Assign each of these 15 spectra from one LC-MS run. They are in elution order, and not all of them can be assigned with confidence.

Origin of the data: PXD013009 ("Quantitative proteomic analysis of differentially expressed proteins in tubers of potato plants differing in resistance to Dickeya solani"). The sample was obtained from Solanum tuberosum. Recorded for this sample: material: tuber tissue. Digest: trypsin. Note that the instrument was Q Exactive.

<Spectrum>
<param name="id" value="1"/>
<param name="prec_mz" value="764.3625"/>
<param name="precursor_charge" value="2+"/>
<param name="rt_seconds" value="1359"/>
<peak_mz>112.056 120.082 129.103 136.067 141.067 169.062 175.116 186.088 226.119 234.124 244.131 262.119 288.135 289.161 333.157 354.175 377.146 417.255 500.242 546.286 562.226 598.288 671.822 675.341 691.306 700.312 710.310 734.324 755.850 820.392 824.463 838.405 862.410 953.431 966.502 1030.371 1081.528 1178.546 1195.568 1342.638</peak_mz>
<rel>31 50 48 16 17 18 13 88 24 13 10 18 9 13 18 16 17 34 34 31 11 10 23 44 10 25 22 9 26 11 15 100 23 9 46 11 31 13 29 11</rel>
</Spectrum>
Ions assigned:
120.082 imm. F
129.103 y1-H2O
169.062 b2-NH3
186.088 b2
234.124 int. NF-CO
244.131 int. DK
262.119 int. NF
333.157 b3
377.146 int. FND
417.255 y3
562.226 b5
598.288 y9++
671.822 y10++
675.341 y5
691.306 b11++
755.850 parent-NH3++
820.392 y6-H2O
838.405 y6
966.502 y7
1081.528 y8
1178.546 y9-NH3
1195.568 y9
1342.638 y10
Ranked matches:
* ANFNDKYEENRK (0.99)
Formula: C65H98N20O23
Error: -0.6 ppm
Explained intensity: 68%
Cleavages seen: 8 of 11
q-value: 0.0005
Precursor neutral mass: 1526.710 Da
Order taken from the database: A1-N2, N10-R11

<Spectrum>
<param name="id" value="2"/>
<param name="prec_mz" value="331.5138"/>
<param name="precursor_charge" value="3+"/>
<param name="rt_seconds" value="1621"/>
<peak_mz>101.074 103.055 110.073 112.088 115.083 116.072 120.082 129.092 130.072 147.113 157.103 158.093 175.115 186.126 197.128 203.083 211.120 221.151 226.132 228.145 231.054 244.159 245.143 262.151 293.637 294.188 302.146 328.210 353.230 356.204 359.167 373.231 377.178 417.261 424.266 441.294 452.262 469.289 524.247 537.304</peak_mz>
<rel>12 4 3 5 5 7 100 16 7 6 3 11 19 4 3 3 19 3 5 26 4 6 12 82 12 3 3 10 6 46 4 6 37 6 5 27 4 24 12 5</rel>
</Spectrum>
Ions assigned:
112.088 imm. R-NH3
120.082 imm. F
158.093 y1-NH3
211.120 b2-NH3
228.145 b2
262.151 y2
328.210 a3
356.204 b3
359.167 y3-H2O
377.178 y3
441.294 a4
452.262 b4-NH3
469.289 b4
524.247 y4
Ranked matches:
* ARQIFDSR (0.99)
Formula: C42H69N15O13
Error: -0.4 ppm
Explained intensity: 71%
Cleavages seen: 5 of 7
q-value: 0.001
Precursor neutral mass: 991.520 Da
Order taken from the database: A1-R2, S7-R8

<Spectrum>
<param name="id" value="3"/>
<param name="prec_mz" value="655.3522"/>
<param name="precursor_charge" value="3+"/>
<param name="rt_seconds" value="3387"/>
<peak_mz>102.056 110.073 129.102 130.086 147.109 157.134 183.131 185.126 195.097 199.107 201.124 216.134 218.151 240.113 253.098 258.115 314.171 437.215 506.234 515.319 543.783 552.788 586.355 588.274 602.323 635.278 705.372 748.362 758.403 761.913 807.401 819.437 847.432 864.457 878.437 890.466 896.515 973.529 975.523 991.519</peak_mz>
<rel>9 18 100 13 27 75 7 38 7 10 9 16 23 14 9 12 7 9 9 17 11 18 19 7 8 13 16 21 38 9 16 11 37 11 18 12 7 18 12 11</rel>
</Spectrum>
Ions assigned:
102.056 imm. E
110.073 imm. H
129.102 y1-H2O
130.086 y1-NH3
157.134 a2
185.126 b2
199.107 int. PT
201.124 y2-NH3
216.134 int. SK
218.151 y2
314.171 b3
437.215 int. LHDA
515.319 y5
586.355 y6
705.372 y14++
758.403 y8
761.913 y15++
807.401 b7
878.437 b8
890.466 y17++
973.529 y10
991.519 b9
Ranked matches:
* ALEQLHDAISKGDAPTVAK (0.99)
Formula: C85H142N24O29
Error: -1.4 ppm
Explained intensity: 68%
Cleavages seen: 11 of 18
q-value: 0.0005
Species: Solanum tuberosum
Precursor neutral mass: 1963.035 Da
Order taken from the database: A1-L2, H6-D7, S10-K11, G12-D13, P15-V17, A18-K19

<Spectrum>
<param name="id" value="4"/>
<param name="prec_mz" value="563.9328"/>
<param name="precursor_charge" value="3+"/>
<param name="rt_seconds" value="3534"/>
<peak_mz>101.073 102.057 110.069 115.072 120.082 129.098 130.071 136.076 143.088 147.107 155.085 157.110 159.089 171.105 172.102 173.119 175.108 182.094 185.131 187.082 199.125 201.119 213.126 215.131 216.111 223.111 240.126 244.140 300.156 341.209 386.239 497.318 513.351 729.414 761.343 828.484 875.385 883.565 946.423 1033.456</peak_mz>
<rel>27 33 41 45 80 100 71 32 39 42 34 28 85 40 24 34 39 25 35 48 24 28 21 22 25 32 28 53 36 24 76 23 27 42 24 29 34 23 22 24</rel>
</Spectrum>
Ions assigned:
159.089 imm. W
182.094 b2-H2O
497.318 y4
761.343 y6
875.385 y7
946.423 y8
1033.456 y9
Ranked matches:
* QAIGWTSANC(+45.99)DRPPK (0.90)
Formula: C71H112N22O22S2
Error: +0.2 ppm
Explained intensity: 16%
Cleavages seen: 5 of 14
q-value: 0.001
Precursor neutral mass: 1688.777 Da
Order taken from the database: Q1-T6, C10-D11, R12-K15

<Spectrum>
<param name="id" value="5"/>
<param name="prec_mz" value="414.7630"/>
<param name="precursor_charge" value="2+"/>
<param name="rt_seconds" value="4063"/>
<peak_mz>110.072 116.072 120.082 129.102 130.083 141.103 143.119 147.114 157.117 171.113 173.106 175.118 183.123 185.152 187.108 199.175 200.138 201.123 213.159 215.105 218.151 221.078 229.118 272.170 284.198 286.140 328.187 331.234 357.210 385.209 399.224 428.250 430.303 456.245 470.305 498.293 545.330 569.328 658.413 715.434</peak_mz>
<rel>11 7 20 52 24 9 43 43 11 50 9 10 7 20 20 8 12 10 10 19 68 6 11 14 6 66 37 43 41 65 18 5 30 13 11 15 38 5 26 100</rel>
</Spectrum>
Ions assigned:
129.102 y1-H2O
143.119 a2
147.114 y1
171.113 b2
187.108 int. DV-CO
200.138 y2-H2O
201.123 y2-NH3
213.159 int. VI
215.105 int. DV
218.151 y2
229.118 int. LD
284.198 b3
286.140 int. GLD
328.187 int. LDV
331.234 y3
385.209 int. GLDV
399.224 b4
430.303 y4
498.293 b5
545.330 y5
658.413 y6
715.434 y7
Ranked matches:
* LGLDVIAK (0.99)
Formula: C38H69N9O11
Error: -0.2 ppm
Explained intensity: 77%
Cleavages seen: 7 of 7
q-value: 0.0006
Precursor neutral mass: 827.511 Da
Order taken from the database: none

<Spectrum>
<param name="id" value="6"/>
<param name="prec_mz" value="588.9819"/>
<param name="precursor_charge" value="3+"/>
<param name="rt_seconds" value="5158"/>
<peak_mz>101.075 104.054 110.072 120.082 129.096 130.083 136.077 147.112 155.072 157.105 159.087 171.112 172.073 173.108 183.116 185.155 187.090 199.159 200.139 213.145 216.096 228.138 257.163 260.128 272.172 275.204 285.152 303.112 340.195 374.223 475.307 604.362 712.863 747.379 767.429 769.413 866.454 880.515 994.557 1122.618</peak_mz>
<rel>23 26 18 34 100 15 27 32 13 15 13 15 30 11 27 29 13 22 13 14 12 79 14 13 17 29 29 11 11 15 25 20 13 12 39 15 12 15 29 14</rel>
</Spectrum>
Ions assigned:
104.054 imm. M
136.077 imm. Y
147.112 y1
200.139 a3
228.138 b3
275.204 y2
303.112 int. GNM
604.362 y5
712.863 y12++
767.429 y6
769.413 y13++
880.515 y7
994.557 y8
1122.618 y9
Ranked matches:
* AGVLGNMQNLYETVKK (0.99)
Formula: C77H129N21O24S
Error: -0.1 ppm
Explained intensity: 40%
Cleavages seen: 9 of 15
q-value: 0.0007
Precursor neutral mass: 1763.924 Da
Order taken from the database: A1-V3, G5-M7, E12-V14

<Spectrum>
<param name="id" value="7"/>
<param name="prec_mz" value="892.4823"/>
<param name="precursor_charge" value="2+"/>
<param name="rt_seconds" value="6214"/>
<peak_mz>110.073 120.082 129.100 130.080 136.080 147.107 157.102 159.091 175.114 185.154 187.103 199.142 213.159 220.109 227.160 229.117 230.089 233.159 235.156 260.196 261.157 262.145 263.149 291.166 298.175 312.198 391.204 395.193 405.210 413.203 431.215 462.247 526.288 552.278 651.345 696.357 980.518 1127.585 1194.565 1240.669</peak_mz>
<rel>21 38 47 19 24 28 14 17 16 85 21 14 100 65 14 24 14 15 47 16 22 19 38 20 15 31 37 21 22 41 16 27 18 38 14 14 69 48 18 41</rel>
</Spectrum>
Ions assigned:
110.073 imm. H
120.082 imm. F
229.117 b2
413.203 b4-H2O
431.215 b4
526.288 b5-H2O
980.518 y8
1127.585 y9
1240.669 y10
Ranked matches:
* LDTTIIFPEEHLLSR (0.90)
Formula: C81H130N20O25
Error: -0.9 ppm
Explained intensity: 26%
Cleavages seen: 5 of 14
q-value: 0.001
Species: Solanum tuberosum
Precursor neutral mass: 1782.950 Da
Order taken from the database: L1-D2, P8-R15

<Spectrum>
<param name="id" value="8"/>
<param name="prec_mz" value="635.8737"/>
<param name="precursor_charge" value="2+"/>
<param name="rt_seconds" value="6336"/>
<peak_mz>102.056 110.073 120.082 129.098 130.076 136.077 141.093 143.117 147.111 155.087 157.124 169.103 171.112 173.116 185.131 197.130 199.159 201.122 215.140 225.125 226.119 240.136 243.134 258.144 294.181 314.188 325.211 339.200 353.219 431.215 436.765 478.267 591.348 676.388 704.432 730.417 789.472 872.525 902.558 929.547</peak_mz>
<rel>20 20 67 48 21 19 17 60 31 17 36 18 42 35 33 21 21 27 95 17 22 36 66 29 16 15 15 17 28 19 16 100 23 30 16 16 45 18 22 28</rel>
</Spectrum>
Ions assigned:
102.056 a1
120.082 imm. F
147.111 y1
215.140 a2
225.125 b2-H2O
226.119 int. GPA
243.134 b2
294.181 y2
339.200 int. GPAL
436.765 y8++
478.267 y4
591.348 y5
704.432 y6
872.525 y8
929.547 y9
Ranked matches:
* ELVGPALLPSFK (0.99)
Formula: C61H99N13O16
Error: -0.3 ppm
Explained intensity: 44%
Cleavages seen: 8 of 11
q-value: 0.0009
Precursor neutral mass: 1269.733 Da
Order taken from the database: E1-L2, P5-A6, P9-S10

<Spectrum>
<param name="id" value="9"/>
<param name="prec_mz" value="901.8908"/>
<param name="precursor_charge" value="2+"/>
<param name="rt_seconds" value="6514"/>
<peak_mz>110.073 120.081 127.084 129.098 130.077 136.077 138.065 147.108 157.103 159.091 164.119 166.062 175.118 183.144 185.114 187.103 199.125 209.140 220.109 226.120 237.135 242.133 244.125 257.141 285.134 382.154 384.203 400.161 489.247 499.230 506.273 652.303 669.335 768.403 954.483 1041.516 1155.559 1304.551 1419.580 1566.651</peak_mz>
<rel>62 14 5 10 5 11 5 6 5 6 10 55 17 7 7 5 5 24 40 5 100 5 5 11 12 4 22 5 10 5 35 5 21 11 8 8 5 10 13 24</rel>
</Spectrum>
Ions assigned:
110.073 imm. H
120.081 imm. F
136.077 imm. Y
159.091 imm. W
175.118 y1
209.140 a2
237.135 b2
257.141 int. HF-CO
285.134 int. HF
384.203 b3
400.161 int. HFD
489.247 y4-NH3
499.230 b4
506.273 y4
652.303 y5-NH3
669.335 y5
768.403 y6
954.483 y7
1041.516 y8
1155.559 y9
1304.551 y10
1419.580 y11
1566.651 y12
Ranked matches:
* VHFDC(+45.99)NSWVYPSFR (0.99)
Formula: C83H111N21O21S2
Error: -1.9 ppm
Explained intensity: 70%
Cleavages seen: 10 of 13
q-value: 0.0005
Species: Solanum tuberosum
Precursor neutral mass: 1801.767 Da
Order taken from the database: V1-H2, P11-F13

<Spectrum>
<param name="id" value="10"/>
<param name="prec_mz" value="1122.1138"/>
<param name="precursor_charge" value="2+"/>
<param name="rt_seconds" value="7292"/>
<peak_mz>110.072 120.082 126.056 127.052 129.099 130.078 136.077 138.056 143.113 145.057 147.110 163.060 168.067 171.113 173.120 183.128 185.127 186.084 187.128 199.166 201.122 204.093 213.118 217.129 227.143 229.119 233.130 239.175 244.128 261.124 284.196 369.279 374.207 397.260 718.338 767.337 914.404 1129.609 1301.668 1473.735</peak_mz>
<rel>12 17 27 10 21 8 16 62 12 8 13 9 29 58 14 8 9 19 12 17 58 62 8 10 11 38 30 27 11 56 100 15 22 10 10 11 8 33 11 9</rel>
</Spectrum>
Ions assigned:
136.077 imm. Y
147.110 y1
171.113 b2
284.196 b3
374.207 int. IPY
1129.609 y11
1301.668 y13
1473.735 y15
Ranked matches:
* VALIPYITAGDPDLATTAEALK (0.90)
Formula: C102H167N23O33
Error: +1.5 ppm
Explained intensity: 28%
Cleavages seen: 6 of 21
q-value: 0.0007
Precursor neutral mass: 2242.213 Da
Order taken from the database: V1-A2, I4-I7, T8-A9, G10-D11, P12-L21

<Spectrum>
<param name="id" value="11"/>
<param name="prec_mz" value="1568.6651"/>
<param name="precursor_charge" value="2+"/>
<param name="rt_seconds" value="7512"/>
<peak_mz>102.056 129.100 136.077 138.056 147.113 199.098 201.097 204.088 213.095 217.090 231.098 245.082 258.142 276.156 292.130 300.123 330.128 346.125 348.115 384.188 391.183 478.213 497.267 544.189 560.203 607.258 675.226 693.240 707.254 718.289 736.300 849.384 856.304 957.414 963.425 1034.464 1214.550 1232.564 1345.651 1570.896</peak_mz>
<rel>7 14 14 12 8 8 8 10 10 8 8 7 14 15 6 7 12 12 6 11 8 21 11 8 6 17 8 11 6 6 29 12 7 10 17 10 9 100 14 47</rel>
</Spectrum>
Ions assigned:
102.056 imm. E
136.077 imm. Y
147.113 y1
231.098 int. ET
258.142 y2-H2O
276.156 y2
292.130 int. YQ
346.125 int. TED
384.188 int. PTAN
391.183 y3
478.213 y4
560.203 b5-H2O
607.258 y5
675.226 b6-H2O
693.240 b6
718.289 y6-H2O
736.300 y6
849.384 y7
856.304 b7
963.425 y8
1034.464 y9
1214.550 y11-H2O
1232.564 y11
1345.651 y12
Ranked matches:
* MSETEDYQTDIC(+45.99)SELLPTANIEESDEK (0.99)
Formula: C128H202N30O55S3
Error: +2.0 ppm
Explained intensity: 67%
Cleavages seen: 13 of 26
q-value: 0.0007
Precursor neutral mass: 3135.316 Da
Order taken from the database: M1-D6, Q8-L15, P17-T18

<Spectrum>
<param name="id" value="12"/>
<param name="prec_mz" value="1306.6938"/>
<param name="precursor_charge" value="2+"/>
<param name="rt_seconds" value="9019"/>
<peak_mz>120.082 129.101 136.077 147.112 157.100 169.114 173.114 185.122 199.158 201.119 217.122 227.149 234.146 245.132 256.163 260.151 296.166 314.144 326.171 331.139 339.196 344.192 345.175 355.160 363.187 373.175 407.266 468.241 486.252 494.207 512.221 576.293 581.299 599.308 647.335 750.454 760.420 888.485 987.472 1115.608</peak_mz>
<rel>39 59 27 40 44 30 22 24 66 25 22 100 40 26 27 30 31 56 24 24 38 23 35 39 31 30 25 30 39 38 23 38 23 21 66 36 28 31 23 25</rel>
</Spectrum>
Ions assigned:
120.082 imm. F
129.101 y1-H2O
147.112 y1
217.122 y2-NH3
234.146 y2
326.171 int. PVE
345.175 y3-H2O
363.187 y3
576.293 y5
647.335 y6
760.420 y7
888.485 y8
1115.608 y10
Ranked matches:
* LLLDGSPESPVEFIQVQIANVESK (0.90)
Formula: C117H190N28O39
Error: -0.6 ppm
Explained intensity: 34%
Cleavages seen: 8 of 23
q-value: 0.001
Precursor neutral mass: 2611.373 Da
Order taken from the database: L1-I14, Q15-V16, N20-V21

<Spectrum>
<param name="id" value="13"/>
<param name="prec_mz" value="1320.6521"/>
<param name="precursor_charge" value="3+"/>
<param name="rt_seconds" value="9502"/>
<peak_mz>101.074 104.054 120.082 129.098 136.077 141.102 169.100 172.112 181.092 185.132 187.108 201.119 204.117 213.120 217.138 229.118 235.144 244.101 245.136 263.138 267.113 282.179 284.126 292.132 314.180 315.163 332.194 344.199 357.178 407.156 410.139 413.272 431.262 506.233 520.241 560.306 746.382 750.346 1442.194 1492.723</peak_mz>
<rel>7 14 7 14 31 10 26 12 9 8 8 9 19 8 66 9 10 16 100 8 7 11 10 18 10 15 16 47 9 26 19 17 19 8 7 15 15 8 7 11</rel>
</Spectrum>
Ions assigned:
104.054 imm. M
120.082 imm. F
136.077 imm. Y
187.108 y2-NH3
217.138 a2
229.118 int. DL
235.144 int. VY-CO
245.136 b2
263.138 int. VY
292.132 int. YQ
314.180 y3-H2O
315.163 y3-NH3
332.194 y3
344.199 b3
357.178 int. QDL
407.156 int. YQD
431.262 y4
520.241 int. YQDL
560.306 y5
746.382 y6
750.346 b6
1442.194 y25++
1492.723 y26++
Ranked matches:
* MLVYQDLLTGDELLSDSFPYKEIQNGMLWEVQGK (0.90)
Formula: C179H275N41O56S2
Error: -0.7 ppm
Explained intensity: 69%
Cleavages seen: 9 of 33
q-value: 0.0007
Species: Solanum tuberosum
Precursor neutral mass: 3958.934 Da
Order taken from the database: M1-L2, Y4-D6, G10-L28, Q32-K34

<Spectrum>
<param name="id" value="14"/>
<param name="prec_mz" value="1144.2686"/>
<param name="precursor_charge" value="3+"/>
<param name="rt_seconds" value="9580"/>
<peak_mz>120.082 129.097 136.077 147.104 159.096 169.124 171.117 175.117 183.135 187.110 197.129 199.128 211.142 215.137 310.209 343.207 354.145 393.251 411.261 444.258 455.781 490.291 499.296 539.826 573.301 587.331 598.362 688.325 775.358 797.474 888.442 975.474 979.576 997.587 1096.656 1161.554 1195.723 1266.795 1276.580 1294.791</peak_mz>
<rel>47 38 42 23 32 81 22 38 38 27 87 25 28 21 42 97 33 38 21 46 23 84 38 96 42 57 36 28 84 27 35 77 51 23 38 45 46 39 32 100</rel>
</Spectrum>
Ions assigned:
120.082 imm. F
136.077 imm. Y
175.117 y1
187.110 int. SV
197.129 int. VP
215.137 int. LT
343.207 y3
411.261 int. PILS
444.258 y4
455.781 b8++
490.291 b9-H2O++
499.296 b9++
539.826 b10-H2O++
573.301 y5
587.331 b5
598.362 b11++
688.325 y6
775.358 y7
797.474 b7
888.442 y8
975.474 y9
979.576 b9-H2O
997.587 b9
1096.656 b10
1161.554 y10
1195.723 b11
1266.795 a12
1276.580 y11
1294.791 b12
Ranked matches:
* YRPAVPILSVVVPVLTTDSFDWSISDETPAR (0.99)
Formula: C157H244N38O48
Error: +0.6 ppm
Explained intensity: 78%
Cleavages seen: 17 of 30
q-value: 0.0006
Precursor neutral mass: 3429.784 Da
Order taken from the database: Y1-V5, P6-I7, P13-F20, P29-A30

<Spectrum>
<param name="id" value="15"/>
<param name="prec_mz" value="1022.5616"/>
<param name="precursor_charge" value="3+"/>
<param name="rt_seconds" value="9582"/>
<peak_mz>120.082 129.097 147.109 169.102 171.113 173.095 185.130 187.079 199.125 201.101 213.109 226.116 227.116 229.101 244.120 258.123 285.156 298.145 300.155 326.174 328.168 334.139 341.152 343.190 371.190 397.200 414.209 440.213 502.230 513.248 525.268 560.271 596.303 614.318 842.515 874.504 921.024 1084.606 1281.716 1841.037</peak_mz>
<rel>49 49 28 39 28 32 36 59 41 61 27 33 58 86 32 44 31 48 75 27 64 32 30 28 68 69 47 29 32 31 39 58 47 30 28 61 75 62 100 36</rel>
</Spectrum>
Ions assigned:
120.082 imm. F
285.156 int. AVN
300.155 b3
328.168 int. PMV
371.190 b4
525.268 b6-H2O
596.303 b7-H2O
614.318 b7
874.504 y8
921.024 y17++
1084.606 y20++
1841.037 y17
Ranked matches:
* GELAATAVNAPMVPAEVLSELKPFVALAEK (0.60)
Precursor neutral mass: 3064.663 Da